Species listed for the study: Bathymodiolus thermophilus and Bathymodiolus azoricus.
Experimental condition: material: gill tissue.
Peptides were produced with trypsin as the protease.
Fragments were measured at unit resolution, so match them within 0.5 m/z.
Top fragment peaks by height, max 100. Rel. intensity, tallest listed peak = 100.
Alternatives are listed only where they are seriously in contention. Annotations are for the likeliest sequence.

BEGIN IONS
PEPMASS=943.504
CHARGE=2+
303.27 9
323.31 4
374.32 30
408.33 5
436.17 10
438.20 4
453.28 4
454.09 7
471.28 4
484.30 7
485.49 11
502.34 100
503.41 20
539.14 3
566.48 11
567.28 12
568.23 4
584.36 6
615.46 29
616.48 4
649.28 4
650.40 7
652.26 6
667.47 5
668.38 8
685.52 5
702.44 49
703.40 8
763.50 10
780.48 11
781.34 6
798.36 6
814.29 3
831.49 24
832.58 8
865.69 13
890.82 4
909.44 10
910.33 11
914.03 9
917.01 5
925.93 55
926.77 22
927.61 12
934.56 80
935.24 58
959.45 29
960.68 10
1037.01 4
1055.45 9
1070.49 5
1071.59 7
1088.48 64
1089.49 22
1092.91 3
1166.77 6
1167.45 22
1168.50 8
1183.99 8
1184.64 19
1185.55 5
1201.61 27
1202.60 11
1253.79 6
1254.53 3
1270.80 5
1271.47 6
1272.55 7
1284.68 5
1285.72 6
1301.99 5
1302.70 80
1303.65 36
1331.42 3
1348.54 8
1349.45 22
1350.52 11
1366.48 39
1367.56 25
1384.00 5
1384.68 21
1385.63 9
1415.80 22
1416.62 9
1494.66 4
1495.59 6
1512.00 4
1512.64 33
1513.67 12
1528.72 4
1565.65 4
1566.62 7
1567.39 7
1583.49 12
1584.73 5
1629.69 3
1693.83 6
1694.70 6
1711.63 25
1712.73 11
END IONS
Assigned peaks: 303.27 [y2] | 374.32 [y3] | 502.34 [y4] | 615.46 [y5] | 702.44 [y6] | 831.49 [y7] | 959.45 [y8] | 1088.48 [y9] | 1201.61 [y10] | 1302.70 [y11] | 1415.80 [y12] | 1528.72 [y13] | 471.28 [b5] | 584.36 [b6] | 798.36 [b8] | 1055.45 [b10] | 1184.64 [b11] | 1384.68 [b13] | 1512.64 [b14] | 484.30 [y4-18] | 1070.49 [y9-18] | 1071.59 [y9-17] | 1284.68 [y11-18] | 1285.72 [y11-17] | 453.28 [b5-18] | 566.48 [b6-18] | 567.28 [b6-17] | 667.47 [b7-18] | 668.38 [b7-17] | 780.48 [b8-18] | 909.44 [b9-18] | 1166.77 [b11-18] | 1253.79 [b12-18] | 1254.53 [b12-17] | 1494.66 [b14-18] | 1693.83 [b16-18] | 934.56 [parent-18(2+)] | 503.41 [y4+i] | 568.23 [b6-17+i] | 616.48 [y5+i] | 703.40 [y6+i] | 832.58 [y7+i] | 1089.49 [y9+i] | 1185.55 [b11+i] | 1202.60 [y10+i] | 1303.65 [y11+i] | 1385.63 [b13+i] | 1416.62 [y12+i] | 1513.67 [b14+i] | 1694.70 [b16-18+i]
Match: QGATLITLEQESIQAQR, probability 99%
Modified residues: none | Elemental formula: C79H136N24O29 | Monoisotopic mass: 1884.9905 Da | Share of listed intensity explained: 62% | Bond coverage: 12 of 16 | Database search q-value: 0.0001 | Order not shown by the fragments: Q1-T4, Q16-R17